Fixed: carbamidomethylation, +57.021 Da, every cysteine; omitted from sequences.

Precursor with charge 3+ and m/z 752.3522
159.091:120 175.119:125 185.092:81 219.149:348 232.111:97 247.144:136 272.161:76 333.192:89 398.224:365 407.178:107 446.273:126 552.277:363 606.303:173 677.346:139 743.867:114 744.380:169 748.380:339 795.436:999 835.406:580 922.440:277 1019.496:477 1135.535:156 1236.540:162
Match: VFCVSSHGTFNPSSAACLASR 99%
Molecular formula: C95H147N29O31S2
Theoretical neutral mass: 2254.0259 Da
Error: +3.9 ppm
Intensity explained: 58%
Cleavages seen: 11 of 20
From protein: Laminin subunit alpha-5 (Lama5, Q61001)
Protein positions: 1209-1229
What each peak is:
835.406 y8
1019.496 y10
219.149 a2
748.380 y7
922.440 y9
606.303 y5
1236.540 b11
677.346 y6
247.144 b2
446.273 y4
175.119 y1
407.178 b3
333.192 y3
185.092 internal-PS
272.161 internal-LAS

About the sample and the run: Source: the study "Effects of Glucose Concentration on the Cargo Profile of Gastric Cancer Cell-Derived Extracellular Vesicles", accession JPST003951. Sample origin: Mus musculus. Recorded for this sample: strain: GAN-KP gastric cancer cells; material: extracellular vesicles from conditioned medium. The protease used was trypsin. MS/MS acquired on Q Exactive.